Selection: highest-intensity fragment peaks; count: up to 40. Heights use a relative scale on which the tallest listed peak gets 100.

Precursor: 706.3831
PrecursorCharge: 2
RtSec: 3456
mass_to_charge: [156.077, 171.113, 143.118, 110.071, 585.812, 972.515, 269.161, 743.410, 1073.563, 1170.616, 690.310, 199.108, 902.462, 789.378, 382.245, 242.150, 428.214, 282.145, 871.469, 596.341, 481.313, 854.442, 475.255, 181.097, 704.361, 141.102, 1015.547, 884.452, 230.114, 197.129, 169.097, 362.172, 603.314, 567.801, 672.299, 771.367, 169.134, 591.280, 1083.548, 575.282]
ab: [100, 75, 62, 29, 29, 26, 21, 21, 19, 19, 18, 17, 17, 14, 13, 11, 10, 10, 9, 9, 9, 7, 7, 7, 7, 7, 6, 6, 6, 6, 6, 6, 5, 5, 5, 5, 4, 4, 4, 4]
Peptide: GLAPTTQFDVLIH, probability 0.99
Calculated mass: 1410.7507 Da
Precursor error: +0.7 ppm
Explained intensity: 85%
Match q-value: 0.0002
Neutral mass: 1410.752 Da
Termini: one end was not made by the enzyme
Stretches of unproven order: G1-L2
Annotated peaks: 110.07 (H immonium); 141.10 (int AP-CO); 143.12 (a2); 156.08 (y1); 169.10 (int AP); 171.11 (b2); 181.10 (int PT-H2O); 199.11 (int PT); 230.11 (int TQ); 242.15 (b3); 269.16 (y2); 362.17 (int FDV); 382.25 (y3); 428.21 (int PTTQ); 475.26 (int FDVL); 481.31 (y4); 575.28 (int PTTQF); 585.81 (y10++); 596.34 (y5); 690.31 (int PTTQFD); 743.41 (y6); 854.44 (y7-NH3); 871.47 (y7); 972.52 (y8); 1073.56 (y9); 1170.62 (y10)

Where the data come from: Proteins were digested with trypsin. Note that fragmentation was by HCD.